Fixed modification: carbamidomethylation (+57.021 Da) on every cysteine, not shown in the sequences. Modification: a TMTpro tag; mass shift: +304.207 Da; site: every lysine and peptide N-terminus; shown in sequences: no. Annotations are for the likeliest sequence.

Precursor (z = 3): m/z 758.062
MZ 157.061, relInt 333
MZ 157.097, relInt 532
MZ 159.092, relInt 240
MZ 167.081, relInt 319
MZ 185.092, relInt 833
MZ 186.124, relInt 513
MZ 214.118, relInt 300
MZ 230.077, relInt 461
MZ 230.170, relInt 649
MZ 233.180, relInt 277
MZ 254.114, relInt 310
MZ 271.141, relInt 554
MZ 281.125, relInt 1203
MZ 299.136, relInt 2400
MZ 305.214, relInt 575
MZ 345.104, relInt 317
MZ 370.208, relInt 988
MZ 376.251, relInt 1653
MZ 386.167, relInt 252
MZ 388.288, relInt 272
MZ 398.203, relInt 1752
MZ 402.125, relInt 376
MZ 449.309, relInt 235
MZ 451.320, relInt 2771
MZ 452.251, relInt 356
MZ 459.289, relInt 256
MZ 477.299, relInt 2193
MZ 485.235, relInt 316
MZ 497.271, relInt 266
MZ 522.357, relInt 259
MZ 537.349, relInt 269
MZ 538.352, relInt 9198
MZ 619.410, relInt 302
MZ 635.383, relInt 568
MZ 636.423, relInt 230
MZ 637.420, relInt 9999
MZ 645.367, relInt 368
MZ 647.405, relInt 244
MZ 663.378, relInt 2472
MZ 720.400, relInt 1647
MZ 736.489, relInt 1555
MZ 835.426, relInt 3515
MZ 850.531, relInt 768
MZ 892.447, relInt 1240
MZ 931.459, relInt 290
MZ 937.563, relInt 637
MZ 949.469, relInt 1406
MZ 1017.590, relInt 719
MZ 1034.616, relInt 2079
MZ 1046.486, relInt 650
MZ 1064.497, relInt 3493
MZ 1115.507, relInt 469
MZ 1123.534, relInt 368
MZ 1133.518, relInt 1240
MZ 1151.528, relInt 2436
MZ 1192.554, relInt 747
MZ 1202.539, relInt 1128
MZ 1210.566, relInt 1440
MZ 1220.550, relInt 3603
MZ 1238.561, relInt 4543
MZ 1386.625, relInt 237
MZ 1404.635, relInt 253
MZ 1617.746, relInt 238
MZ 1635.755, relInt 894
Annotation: 451.32: y1 +K, 538.35: y2 +S, 637.42: y3 +V, 736.49: y4 +V, 850.53: y5 +N, 937.56: y6 +S, 1034.62: y7 +P, 376.25: b1 +A, 477.30: b2 +T, 663.38: b3 +W, 720.40: b4 +G, 835.43: b5 +D, 892.45: b6 +G, 949.47: b7 +G, 1064.50: b8 +D, 1151.53: b9 +S, 1238.56: b10 +S, 1635.76: b14, 619.41: y3-H2O, 1017.59: y7-NH3, 459.29: b2-H2O, 645.37: b3-H2O, 931.46: b7-H2O, 1046.49: b8-H2O, 1133.52: b9-H2O, 1220.55: b10-H2O, 1404.64: b12-H2O, 1617.75: b14-H2O, 449.31: a2, 635.38: a3, 1123.53: a9, 1210.57: a10, 157.10: internal-SP-CO, 167.08: internal-SP-H2O, 185.09: internal-SP, 186.12: internal-NV-CO, 214.12: internal-NV, 230.08: internal-GDG, 281.13: internal-PSN-H2O, 299.14: internal-PSN, 345.10: internal-DGGD, 386.17: internal-SPSN, 398.20: internal-PSNV, 497.27: internal-PSNVV, 159.09: imm(W), 305.21: intact tag
Putative IDs: {"ATWGDGGDSSPSNVVSK": 0.99}
Mods: only the fixed ones
Formula: C85[13C]14H156N22[15N]4O34
Monoisotopic mass: 2271.1628 Da
Observed mass: 2271.164 Da
Residues whose order the peaks leave open: none

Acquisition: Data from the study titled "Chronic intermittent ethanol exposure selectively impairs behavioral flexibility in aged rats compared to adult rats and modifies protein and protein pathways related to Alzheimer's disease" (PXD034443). organism=Rattus norvegicus. The sample: material: hippocampus; time: young adult (8 weeks old at start); tmt mix: ethanol gavage and water gavage rats; fraction: 24. The proteins were cleaved with trypsin. Data acquired on Q Exactive HF.